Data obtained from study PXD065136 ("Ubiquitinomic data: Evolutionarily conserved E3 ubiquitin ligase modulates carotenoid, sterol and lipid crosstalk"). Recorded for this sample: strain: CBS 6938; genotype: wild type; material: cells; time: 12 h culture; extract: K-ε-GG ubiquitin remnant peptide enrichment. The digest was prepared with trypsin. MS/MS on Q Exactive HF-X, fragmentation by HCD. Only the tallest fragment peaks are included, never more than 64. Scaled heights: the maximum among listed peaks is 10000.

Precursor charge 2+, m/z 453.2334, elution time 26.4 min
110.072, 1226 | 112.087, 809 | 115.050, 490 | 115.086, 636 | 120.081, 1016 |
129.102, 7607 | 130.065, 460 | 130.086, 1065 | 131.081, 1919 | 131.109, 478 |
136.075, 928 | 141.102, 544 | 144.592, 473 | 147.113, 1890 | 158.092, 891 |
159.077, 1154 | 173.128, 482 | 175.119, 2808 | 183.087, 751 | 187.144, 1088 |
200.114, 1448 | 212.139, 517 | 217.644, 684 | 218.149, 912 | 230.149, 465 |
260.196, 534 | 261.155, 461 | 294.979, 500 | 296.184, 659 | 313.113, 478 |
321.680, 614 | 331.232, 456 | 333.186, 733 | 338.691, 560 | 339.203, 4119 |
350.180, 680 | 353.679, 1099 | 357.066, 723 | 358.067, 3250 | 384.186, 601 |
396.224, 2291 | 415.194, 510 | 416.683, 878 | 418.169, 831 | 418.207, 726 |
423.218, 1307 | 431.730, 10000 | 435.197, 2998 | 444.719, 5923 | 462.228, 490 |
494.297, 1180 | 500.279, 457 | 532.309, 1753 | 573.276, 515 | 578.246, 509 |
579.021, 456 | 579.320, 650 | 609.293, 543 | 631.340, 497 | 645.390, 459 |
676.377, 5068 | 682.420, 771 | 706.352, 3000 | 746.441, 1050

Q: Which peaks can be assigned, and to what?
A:
444.719,prec-NH3^2
706.352,y6
175.119,y1
200.114,b1
353.679,y6^2
120.081,imm(F)
158.092,y1-NH3
112.087,imm(R-NH3)
333.186,y3
609.293,y5
573.276,b4
462.228,y4

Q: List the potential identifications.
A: [Carbamyl]-RPFESAR [0.85]

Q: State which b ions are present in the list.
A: b1 and b4.

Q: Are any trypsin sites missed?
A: No, none.

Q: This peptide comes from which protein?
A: 40s ribosomal protein s9 (A0A0F7SN08), residues 17 to 23.

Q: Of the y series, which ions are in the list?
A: y1, y3, y4, y5 and y6.